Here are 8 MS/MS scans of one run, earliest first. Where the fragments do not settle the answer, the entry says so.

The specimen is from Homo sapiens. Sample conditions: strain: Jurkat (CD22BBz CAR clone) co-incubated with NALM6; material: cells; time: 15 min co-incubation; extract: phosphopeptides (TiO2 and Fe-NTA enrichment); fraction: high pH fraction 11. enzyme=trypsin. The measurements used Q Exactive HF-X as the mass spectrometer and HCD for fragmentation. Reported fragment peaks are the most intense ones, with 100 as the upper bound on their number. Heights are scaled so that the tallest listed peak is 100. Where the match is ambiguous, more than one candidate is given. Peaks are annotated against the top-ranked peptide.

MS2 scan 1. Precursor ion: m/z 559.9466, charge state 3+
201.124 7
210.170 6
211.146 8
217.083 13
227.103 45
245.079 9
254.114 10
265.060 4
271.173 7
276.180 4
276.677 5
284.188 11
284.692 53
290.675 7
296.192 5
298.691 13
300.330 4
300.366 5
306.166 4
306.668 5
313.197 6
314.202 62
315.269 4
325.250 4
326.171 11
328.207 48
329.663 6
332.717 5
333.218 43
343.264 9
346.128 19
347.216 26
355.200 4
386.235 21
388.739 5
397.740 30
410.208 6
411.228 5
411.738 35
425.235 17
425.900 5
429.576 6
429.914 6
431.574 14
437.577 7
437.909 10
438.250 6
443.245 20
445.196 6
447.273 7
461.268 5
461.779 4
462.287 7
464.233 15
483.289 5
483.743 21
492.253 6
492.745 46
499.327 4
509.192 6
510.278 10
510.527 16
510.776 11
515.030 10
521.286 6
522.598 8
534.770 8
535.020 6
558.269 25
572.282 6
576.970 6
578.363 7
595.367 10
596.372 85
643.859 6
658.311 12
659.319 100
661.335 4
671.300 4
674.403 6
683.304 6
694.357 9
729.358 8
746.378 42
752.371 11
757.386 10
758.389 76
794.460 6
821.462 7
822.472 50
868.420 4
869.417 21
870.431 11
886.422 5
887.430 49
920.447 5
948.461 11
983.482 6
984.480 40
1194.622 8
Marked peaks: internal VT (201.124), internal PL (211.146), internal TD (217.083), internal PE (227.103), internal DE (245.079), b3-H3PO4 (254.114), b2 (265.060), y2-H2O (296.192), b6-H3PO4^2 (298.691), y2 (314.202), internal PEV (326.171), internal K[Label:2H(4)]PL (343.264), internal TDE (346.128), b7-H3PO4^2 (347.216), b4-H3PO4 (386.235), b8-H3PO4^2 (411.738), y3-H2O (425.235), y3 (443.245), internal EVTD (445.196), b9-H3PO4^2 (461.268), b5-H3PO4 (483.289), y8-H2O^2 (483.743), y8^2 (492.745), internal TDEY (509.192), y4 (558.269), b6-H3PO4 (596.372), y5 (659.319), y6 (758.389), b8-H3PO4 (822.472), y7-H2O (869.417), y7 (887.430), b8 (920.447), y8 (984.480), y10 (1194.622)
Interpretation: S[Phospho]PSK[Label:2H(4)]PLPEVTDEYK[Label:2H(4)]
Certainty: good
Next best: -
Modified residues: phosphorylation on S1, a SILAC label on K4 and a SILAC label on K14
Formula: C71H105[2H]8N16O28P
Bonds covered: 9 of 13
Protein match: Lupus La protein (SSB, P05455)
Protein's organism: Homo sapiens

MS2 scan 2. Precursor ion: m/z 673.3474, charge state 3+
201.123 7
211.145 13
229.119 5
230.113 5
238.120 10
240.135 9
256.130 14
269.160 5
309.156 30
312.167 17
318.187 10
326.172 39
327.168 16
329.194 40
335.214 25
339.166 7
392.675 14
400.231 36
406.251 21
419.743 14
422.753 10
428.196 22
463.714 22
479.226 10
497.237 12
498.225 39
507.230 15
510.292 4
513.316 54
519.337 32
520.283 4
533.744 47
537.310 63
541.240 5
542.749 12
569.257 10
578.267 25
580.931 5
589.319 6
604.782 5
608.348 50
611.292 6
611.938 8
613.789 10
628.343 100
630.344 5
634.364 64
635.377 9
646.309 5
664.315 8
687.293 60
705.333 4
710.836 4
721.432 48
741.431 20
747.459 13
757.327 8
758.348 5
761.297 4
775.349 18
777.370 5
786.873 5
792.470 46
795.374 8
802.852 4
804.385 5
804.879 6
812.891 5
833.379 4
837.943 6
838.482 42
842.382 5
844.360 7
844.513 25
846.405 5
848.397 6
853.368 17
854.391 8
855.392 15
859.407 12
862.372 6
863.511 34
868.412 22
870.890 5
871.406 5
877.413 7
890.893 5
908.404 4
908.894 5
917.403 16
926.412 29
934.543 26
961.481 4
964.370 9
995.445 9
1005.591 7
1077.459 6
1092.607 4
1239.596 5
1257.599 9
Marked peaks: internal AAS (230.113), internal APS-H2O (238.120), internal AAP (240.135), internal APS (256.130), y5^2 (269.160), internal PAAS (327.168), y3-H2O (335.214), b8^2 (392.675), b9^2 (428.196), b10^2 (463.714), b11-H2O^2 (498.225), b11^2 (507.230), y5-NH3 (520.283), b12-H2O^2 (533.744), y5 (537.310), b12^2 (542.749), b13-H2O^2 (569.257), b13^2 (578.267), b7-H3PO4 (589.319), b14-H2O^2 (604.782), y6 (608.348), b14^2 (613.789), b7 (687.293), y7 (721.432), y8 (792.470), b9 (855.392), y9 (863.511), b10-H2O (908.404), y10 (934.543), b11-H2O (995.445), y11 (1005.591), y12 (1092.607)
Interpretation: R[Label:13C(6)]SGAS[Phospho]AAPAASAAAALAPSATR[Label:13C(6)]
Certainty: fair
Next best: R[Label:13C(6)]S[Phospho]GASAAPAASAAAALAPSATR[Label:13C(6)] (speculative)
These differ only in where the modification sits.
Protein match: Isoform 3 of Centromere protein V (CENPV, Q7Z7K6-3)
Protein's organism: Homo sapiens

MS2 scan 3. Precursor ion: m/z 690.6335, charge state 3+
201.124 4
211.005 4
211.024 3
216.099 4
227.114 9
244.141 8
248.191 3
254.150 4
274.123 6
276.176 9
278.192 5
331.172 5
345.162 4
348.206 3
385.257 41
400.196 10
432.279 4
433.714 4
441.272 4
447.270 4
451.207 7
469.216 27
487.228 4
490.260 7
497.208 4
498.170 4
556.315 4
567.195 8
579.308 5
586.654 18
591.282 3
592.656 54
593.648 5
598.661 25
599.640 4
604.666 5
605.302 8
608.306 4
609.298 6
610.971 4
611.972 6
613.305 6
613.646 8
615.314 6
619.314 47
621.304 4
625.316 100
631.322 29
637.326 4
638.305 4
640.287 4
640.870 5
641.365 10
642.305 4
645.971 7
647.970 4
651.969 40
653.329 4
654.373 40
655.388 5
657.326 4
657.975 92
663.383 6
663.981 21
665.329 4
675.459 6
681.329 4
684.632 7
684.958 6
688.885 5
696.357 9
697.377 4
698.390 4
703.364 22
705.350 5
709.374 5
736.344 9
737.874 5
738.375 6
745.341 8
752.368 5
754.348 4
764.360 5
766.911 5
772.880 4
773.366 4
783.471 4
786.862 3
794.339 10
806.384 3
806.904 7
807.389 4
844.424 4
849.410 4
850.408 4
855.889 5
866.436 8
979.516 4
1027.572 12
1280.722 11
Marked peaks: b2-NH3 (227.114), b2 (244.141), b3 (331.172), y3 (385.257), b4-H3PO4 (400.196), y7^2 (433.714), y8-H3PO4^2 (441.272), y8^2 (490.260), b9-H3PO4^2 (497.208), b4 (498.170), y10-H3PO4^2 (556.315), b5-H3PO4 (567.195), y10^2 (605.302), y12-H3PO4^2 (654.373), prec-H3PO4^3 (657.975), prec-H2O^3 (684.632), prec-NH3^3 (684.958), y12^2 (703.364), y13-H3PO4^2 (737.874), y13-H3PO4^2+i (738.375), y13^2 (786.862), b14-H3PO4^2 (794.339), y7-NH3 (849.410), y7-NH3+i (850.408), y7 (866.436), y8 (979.516)
Interpretation: SRSS[Phospho]S[Phospho]PVTELASRS[Phospho]PIR
Certainty: good
Next best: SRS[Phospho]SS[Phospho]PVTELASRS[Phospho]PIR (speculative)
These differ only in where the modification sits.
Modified residues: phosphorylation on S4, phosphorylation on S5 and phosphorylation on S14
Formula: C75H135N26O36P3
Bonds covered: 8 of 16
Protein match: Serine/arginine repetitive matrix protein 2 (SRRM2, Q9UQ35)
Protein's organism: Homo sapiens

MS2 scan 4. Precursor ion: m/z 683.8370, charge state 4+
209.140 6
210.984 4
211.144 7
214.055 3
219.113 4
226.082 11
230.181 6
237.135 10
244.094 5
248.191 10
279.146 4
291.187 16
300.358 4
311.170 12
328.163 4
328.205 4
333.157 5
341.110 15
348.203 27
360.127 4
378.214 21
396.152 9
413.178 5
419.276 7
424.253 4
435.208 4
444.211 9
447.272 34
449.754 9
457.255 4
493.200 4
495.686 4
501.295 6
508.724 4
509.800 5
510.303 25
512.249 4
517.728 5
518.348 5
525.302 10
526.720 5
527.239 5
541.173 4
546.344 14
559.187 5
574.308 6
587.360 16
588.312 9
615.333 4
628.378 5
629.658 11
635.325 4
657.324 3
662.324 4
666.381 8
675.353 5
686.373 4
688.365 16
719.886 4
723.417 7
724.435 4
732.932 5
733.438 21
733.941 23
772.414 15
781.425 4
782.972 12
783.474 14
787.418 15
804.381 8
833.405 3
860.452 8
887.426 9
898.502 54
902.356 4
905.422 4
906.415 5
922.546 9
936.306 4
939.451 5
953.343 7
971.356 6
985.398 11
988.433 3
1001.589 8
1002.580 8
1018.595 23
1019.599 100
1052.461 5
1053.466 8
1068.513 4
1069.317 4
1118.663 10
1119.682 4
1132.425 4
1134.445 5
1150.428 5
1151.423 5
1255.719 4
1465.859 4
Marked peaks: b2-H2O (226.082), y2-H2O (230.181), b2 (244.094), y2 (248.191), internal NNV (328.163), b3-H2O (341.110), internal PIH (348.203), internal PSNN (413.178), internal VPIH (447.272), y9-H2O^2 (501.295), y9^2 (510.303), internal PSNNV (512.249), b5-H3PO4 (559.187), y11^2 (628.378), y6 (724.435), y13^2 (733.438), y13^2+i (733.941), y14^2 (782.972), y14^2+i (783.474), b17-H3PO4^2 (905.422), y8 (922.546), b9-H3PO4 (971.356), y9-H2O (1001.589), y9-NH3 (1002.580), y9 (1019.599), b9 (1069.317), y10 (1118.663), y11 (1255.719), y13 (1465.859)
Interpretation: ENDMS[Phospho]PSNNVVPIHVPPTTENK[Label:2H(4)]PK[Label:2H(4)]
Certainty: good
Next best: ENDMSPS[Phospho]NNVVPIHVPPTTENK[Label:2H(4)]PK[Label:2H(4)] (speculative)
These differ only in where the modification sits.
Modified residues: phosphorylation on S5, a SILAC label on K22 and a SILAC label on K24
Formula: C113H175[2H]8N32O42PS
Bonds covered: 10 of 23
Protein match: Ras-related protein Rab-11A (RAB11A, P62491)
Protein's organism: Homo sapiens

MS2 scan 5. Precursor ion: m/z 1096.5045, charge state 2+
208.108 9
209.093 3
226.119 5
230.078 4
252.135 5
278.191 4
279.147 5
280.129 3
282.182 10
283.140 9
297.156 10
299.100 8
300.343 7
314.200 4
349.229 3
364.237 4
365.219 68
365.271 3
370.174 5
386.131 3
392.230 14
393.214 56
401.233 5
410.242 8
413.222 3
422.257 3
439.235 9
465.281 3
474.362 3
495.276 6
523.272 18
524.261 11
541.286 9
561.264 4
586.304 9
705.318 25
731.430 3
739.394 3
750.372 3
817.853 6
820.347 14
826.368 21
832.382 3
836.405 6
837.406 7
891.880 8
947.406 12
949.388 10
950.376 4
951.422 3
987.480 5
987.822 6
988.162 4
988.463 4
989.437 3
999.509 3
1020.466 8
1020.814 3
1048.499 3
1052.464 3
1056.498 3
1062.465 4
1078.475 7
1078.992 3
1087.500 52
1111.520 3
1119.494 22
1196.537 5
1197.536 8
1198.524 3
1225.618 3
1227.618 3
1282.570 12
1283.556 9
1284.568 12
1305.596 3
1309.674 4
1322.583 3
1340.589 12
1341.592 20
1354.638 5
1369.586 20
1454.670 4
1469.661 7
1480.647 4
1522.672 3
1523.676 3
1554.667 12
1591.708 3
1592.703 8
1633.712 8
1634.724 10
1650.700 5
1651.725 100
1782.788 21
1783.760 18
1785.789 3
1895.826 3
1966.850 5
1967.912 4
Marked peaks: b2-H2O (208.108), b2-NH3 (209.093), b2 (226.119), b3-H2O (279.147), b3-NH3 (280.129), internal PAI (282.182), internal PGQ (283.140), b3 (297.156), y2 (314.200), internal PGQS (370.174), b4-H2O (392.230), b4-NH3 (393.214), y3 (401.233), b4 (410.242), internal PAIM (413.222), b5-H2O (523.272), b5-NH3 (524.261), b5 (541.286), y4 (561.264), y6 (705.318), y15-NH3^2 (817.853), y7 (820.347), y15^2 (826.368), y16^2 (891.880), y8 (949.388), b10-NH3 (1056.498), y9 (1062.465), prec-H2O^2 (1087.500), y10 (1119.494), b12-H2O (1225.618), y11 (1282.570), b13-H2O (1354.638), y12 (1369.586), b14-H2O (1469.661), y14 (1554.667), y15-H2O (1633.712), y15-H2O+i (1634.724), y15 (1651.725), y16 (1782.788), y17 (1895.826)
Interpretation: QPAIMPGQSYGLEDGSC[Carbamidomethyl]SYK[Label:2H(4)]
Certainty: firm
Next best: -
Modified residues: carbamidomethylation on C17 and a SILAC label on K20
Formula: C93H138[2H]4N24O33S2
Bonds covered: 15 of 19
Protein match: Heterogeneous nuclear ribonucleoprotein L (HNRNPL, P14866)
Protein's organism: Homo sapiens

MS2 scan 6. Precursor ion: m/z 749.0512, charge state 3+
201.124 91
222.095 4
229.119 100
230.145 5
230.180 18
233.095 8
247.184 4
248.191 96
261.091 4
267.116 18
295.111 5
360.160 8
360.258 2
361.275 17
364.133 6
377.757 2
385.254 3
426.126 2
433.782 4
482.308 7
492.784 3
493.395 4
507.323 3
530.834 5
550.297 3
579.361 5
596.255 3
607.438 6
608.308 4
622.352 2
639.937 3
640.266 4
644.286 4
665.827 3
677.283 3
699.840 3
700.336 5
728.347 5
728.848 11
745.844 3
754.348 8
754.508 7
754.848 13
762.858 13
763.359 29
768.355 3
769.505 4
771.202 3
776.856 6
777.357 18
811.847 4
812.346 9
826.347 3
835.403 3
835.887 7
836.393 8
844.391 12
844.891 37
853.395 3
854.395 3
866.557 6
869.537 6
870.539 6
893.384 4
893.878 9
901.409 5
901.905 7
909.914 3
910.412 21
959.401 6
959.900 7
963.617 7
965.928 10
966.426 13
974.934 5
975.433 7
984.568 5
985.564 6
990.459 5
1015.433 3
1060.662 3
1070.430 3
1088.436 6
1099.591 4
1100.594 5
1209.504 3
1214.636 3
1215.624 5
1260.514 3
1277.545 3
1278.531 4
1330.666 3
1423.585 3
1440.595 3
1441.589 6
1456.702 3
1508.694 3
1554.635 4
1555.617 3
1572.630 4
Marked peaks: b5-H2O^2 (230.145), y7^2 (385.254), y8^2 (433.782), y9^2 (482.308), y10^2 (530.834), y11^2 (579.361), y7 (769.505), b16^2 (835.887), b16^2+i (836.393), y8 (866.557), b9 (959.401), y9 (963.617), b10-H3PO4 (990.459), y10 (1060.662), b10-H2O (1070.430), b10 (1088.436)
Interpretation: R[Label:13C(6)]GSLGEEGS[Phospho]EPPPPPPLPLAR[Label:13C(6)]
Certainty: speculative
Next best: R[Label:13C(6)]GS[Phospho]LGEEGSEPPPPPPLPLAR[Label:13C(6)] (speculative)
These differ only in where the modification sits.

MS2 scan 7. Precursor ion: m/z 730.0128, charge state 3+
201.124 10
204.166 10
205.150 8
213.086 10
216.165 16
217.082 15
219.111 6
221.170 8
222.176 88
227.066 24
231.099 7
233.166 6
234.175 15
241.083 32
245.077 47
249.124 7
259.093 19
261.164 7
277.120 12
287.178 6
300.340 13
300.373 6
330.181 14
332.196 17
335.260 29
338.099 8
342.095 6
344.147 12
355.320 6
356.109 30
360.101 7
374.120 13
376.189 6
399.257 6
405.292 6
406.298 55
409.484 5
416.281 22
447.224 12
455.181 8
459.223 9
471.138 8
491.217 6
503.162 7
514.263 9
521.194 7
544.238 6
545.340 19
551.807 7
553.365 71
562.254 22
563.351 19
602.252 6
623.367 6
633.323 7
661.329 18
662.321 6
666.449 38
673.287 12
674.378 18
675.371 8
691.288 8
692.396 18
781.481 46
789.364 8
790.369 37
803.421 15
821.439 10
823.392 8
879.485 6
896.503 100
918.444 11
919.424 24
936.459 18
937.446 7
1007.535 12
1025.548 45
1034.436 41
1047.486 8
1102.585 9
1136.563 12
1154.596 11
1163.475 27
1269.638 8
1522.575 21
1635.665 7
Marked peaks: y2-H2O (204.166), y2-NH3 (205.150), b2-H2O (216.165), internal ED-CO (217.082), y2 (222.176), internal ED-H2O (227.066), internal EE-CO (231.099), b2 (234.175), internal EE-H2O (241.083), internal ED (245.077), b4-NH3^2 (249.124), internal EE (259.093), internal FE (277.120), internal LFA (332.196), y3 (335.260), internal DDL (344.147), internal EED-H2O (356.109), internal EED (374.120), internal DLF (376.189), y4 (406.298), b4-H3PO4 (416.281), internal DLFA (447.224), internal DDLF (491.217), internal EEDE (503.162), b4 (514.263), y5 (553.365), b5-H3PO4 (563.351), b5 (661.329), y6 (666.449), b6-H3PO4 (692.396), y7 (781.481), b6 (790.369), b7-H3PO4 (821.439), y8-NH3 (879.485), y8 (896.503), b7 (919.424), b8-H3PO4 (936.459), y9-H2O (1007.535), y9 (1025.548), b8 (1034.436), y10-H2O (1136.563), y10 (1154.596), b9 (1163.475), y11 (1269.638), b12 (1522.575), b13 (1635.665)
Interpretation: K[Label:2H(4)]TS[Phospho]LFEEDEEDDLFAIAK[Label:2H(4)]
Certainty: good
Next best: K[Label:2H(4)]T[Phospho]SLFEEDEEDDLFAIAK[Label:2H(4)] (speculative)
These differ only in where the modification sits.
Modified residues: a SILAC label on K1, phosphorylation on S3 and a SILAC label on K18
Formula: C93H135[2H]8N20O38P
Bonds covered: 14 of 17
Protein match: WASH complex subunit 2A (WASHC2A, Q641Q2)
Protein's organism: Homo sapiens

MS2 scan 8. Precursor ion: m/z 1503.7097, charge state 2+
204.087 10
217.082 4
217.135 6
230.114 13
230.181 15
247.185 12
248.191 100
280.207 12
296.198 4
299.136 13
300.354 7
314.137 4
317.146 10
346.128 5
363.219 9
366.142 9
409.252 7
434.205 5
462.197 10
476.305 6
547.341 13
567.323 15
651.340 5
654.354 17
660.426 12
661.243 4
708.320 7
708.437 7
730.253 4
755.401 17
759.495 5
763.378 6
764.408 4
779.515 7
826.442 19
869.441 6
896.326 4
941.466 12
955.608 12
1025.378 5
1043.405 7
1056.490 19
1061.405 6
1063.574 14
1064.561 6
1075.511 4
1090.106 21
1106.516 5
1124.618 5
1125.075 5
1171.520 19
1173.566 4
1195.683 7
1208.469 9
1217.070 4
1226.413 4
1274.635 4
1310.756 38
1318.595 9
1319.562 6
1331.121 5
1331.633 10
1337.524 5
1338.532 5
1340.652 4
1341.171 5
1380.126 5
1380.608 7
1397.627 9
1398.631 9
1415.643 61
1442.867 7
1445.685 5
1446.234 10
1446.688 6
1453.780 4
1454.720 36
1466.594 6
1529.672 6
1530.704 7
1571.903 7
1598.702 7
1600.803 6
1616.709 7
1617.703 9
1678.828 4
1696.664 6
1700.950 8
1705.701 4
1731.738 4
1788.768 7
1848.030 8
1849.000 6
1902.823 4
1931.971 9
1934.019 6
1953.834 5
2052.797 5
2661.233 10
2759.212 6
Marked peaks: y2-H2O (230.181), y2 (248.191), internal PVV (296.198), y3 (363.219), y4 (476.305), y5 (547.341), internal PEEPVV (651.340), y6 (660.426), b6 (661.243), b7-H3PO4 (730.253), y7 (759.495), y9 (955.608), b10-H3PO4 (1061.405), y19^2 (1090.106), y20-H3PO4^2 (1124.618), y11-H2O (1195.683), b11-H3PO4 (1208.469), b22-H3PO4^2 (1217.070), y22^2 (1274.635), y12 (1310.756), b24-H3PO4^2 (1331.121), b24-H3PO4^2+i (1331.633), b12-H3PO4 (1337.524), b12-H3PO4+i (1338.532), y24-H3PO4^2 (1340.652), b24^2 (1380.126), y13 (1442.867), prec-H3PO4^2 (1454.720), y14 (1571.903), b14-H3PO4 (1598.702), b14 (1696.664), y15 (1700.950), y16 (1848.030), b17-H3PO4 (1953.834), b24-H3PO4 (2661.233), b24 (2759.212)
Interpretation: LDDDSDS[Phospho]PSFFEEK[Label:2H(4)]PEEPVVLALDPK[Label:2H(4)]
Certainty: good
Next best: -
Modified residues: phosphorylation on S7, a SILAC label on K14 and a SILAC label on K26
Formula: C130H189[2H]8N28O51P
Bonds covered: 15 of 25
Protein match: Activity-dependent neuroprotector homeobox protein (ADNP, Q9H2P0)
Protein's organism: Homo sapiens